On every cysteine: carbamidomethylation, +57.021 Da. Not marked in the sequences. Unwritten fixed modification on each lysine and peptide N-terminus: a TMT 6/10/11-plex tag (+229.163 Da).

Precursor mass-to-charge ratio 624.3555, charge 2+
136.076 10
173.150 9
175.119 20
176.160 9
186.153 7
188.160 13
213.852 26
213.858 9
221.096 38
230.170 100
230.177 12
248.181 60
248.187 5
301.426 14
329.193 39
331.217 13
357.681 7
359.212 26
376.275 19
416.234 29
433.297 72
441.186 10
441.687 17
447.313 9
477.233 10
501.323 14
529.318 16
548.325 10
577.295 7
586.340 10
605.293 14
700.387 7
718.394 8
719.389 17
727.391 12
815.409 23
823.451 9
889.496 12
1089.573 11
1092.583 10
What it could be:
#1 EGIGGGN(deam)GK: confident, 99%
Calculated monoisotopic mass: 1246.6923 Da
Error: +3.3 ppm
Backbone bonds with an ion: 7 of 8
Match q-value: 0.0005
From protein: ATP-dependent RNA helicase DDX42 (Ddx42, Q810A7)
Species: Mus musculus
Order taken from the database: none
Marked peaks: whole tag = 230.170; a1 = 331.217; b1 = 359.212; y1 = 376.275; b2 = 416.234; y2 = 433.297; a3 = 501.323; b3 = 529.318; y3 = 548.325; b4 = 586.340; b6 = 700.387; y6 = 719.389; b7 = 815.409; y8 = 889.496

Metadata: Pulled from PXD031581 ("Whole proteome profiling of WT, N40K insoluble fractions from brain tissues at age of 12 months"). Species: Mus musculus. Hippocampus extracted with RIPA; insoluble pellet in 8 M urea/2% SDS, in-gel digestion, TMT labeling, basic pH RP-HPLC into 80 fractions, 2.5 h C18 nanoLC gradient, Q Exactive HF data-dependent MS/MS. Sample details: run type: fraction series; material: hippocampus; time: 12 months of age; extract: RIPA-insoluble fraction (8 M urea, 2% SDS); tmt mix: wild type and N40K transgenic; fraction: 29. Proteolysis was carried out with trypsin. Spectra from Q Exactive HF, fragmentation method HCD.